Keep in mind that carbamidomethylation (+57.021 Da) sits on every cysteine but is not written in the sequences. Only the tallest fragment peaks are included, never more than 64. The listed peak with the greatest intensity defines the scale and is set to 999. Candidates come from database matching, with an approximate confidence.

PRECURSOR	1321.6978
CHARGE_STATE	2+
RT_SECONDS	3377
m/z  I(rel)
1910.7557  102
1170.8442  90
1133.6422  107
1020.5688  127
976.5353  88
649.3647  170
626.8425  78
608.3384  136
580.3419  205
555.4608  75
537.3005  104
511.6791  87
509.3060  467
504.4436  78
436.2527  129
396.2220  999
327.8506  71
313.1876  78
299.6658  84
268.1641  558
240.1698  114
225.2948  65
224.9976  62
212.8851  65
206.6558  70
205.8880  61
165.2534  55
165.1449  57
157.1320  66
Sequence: [Delta:H(2)C(2)]-IQQIASISANNDEVIGELIATAFAK
How sure: 0.40
Neutral mass: 2641.381 Da
Matched peaks: 240.17 -> a2, 268.16 -> b2, 313.19 -> int(QIA), 396.22 -> b3, 436.25 -> y4, 509.31 -> b4, 537.30 -> y5, 580.34 -> b5, 608.34 -> y6, 649.36 -> b6-H2O, 1020.57 -> y10, 1133.64 -> y11

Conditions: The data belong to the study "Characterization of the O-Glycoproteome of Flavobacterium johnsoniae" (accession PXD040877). The sample analysed here came from Flavobacterium johnsoniae UW101. Recorded for this sample: strain: UW101; material: soluble fraction; extract: SDS-PAGE gel bands, trypsin digest. Protein digestion was performed with trypsin. Instrument used: Orbitrap Fusion Lumos.